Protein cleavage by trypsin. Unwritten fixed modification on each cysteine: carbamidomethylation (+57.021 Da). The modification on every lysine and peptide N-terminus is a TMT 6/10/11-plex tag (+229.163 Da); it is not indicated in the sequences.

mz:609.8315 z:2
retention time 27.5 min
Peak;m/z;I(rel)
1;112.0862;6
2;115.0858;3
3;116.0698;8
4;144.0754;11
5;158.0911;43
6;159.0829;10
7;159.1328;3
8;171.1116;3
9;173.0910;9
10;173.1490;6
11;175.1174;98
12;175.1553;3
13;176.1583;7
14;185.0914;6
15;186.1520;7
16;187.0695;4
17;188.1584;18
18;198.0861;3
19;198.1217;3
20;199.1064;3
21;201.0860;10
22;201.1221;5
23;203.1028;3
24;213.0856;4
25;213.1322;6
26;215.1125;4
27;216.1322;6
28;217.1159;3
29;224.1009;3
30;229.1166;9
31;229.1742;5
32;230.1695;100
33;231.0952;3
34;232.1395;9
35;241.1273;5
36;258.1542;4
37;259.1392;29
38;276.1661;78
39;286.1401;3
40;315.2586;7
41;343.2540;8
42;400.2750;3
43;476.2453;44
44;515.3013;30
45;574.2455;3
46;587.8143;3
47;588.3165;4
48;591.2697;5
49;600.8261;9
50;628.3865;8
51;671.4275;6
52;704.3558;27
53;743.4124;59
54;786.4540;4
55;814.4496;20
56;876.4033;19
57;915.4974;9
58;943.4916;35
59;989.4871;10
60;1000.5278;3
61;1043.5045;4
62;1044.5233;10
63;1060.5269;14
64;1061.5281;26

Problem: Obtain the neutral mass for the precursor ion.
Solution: 1217.648 Da, i.e. (m/z − 1.00728) × 2.

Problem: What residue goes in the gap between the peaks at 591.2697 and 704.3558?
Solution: Observed difference: 113.0861. Matching residue: leucine or isoleucine (L/I). Residue mass: 113.0841.

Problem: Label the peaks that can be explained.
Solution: y1 = 175.1174; y2 = 276.1661; y4 = 476.2453; y5 = 591.2697; y6 = 704.3558; y8 = 876.4033; b1 = 343.2540; b2 = 400.2750; b3 = 515.3013; b4 = 628.3865; b5 = 743.4124; b6 = 814.4496; b7 = 943.4916; y1-17 = 158.0911; y2-18 = 258.1542; y2-17 = 259.1392; y5-17 = 574.2455; a1 = 315.2586; a6 = 786.4540; a7 = 915.4974; precursor-18(2+) = 600.8261; int(AE-28) = 173.0910; int(DA) = 187.0695; int(AE) = 201.0860; int(DL-28) = 201.1221; int(ET-28) = 203.1028; int(ET-18) = 213.0856; int(DL) = 229.1166; int(ET) = 231.0952; int(GDL) = 286.1401; R-17 immonium = 112.0862; whole tag = 230.1695

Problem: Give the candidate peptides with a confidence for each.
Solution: {"LGDLDAETR": "firm, 99%"}

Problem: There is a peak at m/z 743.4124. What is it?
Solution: The signal at m/z 743.4124 corresponds to b5, namely the first 5 residues (LGDLD), charge 1+.

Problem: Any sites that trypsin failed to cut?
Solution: The peptide contains none.

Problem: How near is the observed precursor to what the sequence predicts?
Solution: The m/z calculates to 609.8300, so the error is +2.4 ppm.

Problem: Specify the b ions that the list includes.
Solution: b1, b2, b3, b4, b5, b6 and b7.